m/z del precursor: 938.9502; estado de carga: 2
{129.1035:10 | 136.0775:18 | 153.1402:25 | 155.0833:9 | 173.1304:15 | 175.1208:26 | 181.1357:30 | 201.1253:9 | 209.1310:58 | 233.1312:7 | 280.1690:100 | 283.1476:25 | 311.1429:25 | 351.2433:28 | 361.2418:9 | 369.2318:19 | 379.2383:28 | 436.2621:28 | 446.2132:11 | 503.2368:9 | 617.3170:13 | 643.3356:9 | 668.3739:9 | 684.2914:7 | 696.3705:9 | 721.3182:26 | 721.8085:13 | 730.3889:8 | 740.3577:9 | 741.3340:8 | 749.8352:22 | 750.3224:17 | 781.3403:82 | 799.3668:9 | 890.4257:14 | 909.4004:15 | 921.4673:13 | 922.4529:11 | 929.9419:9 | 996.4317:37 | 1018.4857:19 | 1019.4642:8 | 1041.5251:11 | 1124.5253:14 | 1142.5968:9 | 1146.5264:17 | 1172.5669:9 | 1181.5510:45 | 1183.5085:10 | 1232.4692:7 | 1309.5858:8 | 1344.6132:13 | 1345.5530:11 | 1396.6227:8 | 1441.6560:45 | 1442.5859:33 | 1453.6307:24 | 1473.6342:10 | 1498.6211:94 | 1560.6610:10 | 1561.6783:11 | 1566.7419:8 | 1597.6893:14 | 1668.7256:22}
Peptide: FYIGSYQQC[Carbamidomethyl]INEAQR [very high, 99%]
Chemical formula: C82H121N23O26S
Calculated mass: 1875.8574 Da
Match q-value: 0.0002
Protein: Coatomer subunit epsilon (COPE, O14579)
Protein positions: 26-40
Neutral mass: 1875.886 Da
Stretches of unproven order: F1-Y2, I10-Q14
Explained peaks:
175.12 → y1+
730.39 → y6+
890.43 → y7+
1018.49 → y8+
1146.53 → y9+
1309.59 → y10+
1396.62 → y11+
1453.63 → y12+
1566.74 → y13+
311.14 → b2+
283.15 → a2+
929.94 → p-H2O++
136.08 → immonium Y

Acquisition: The sample derives from Homo sapiens. Sample details: strain: HK-2; material: cells. Cleavage enzyme: trypsin. Mass spectrometer: Q Exactive. Fragmentation method: HCD.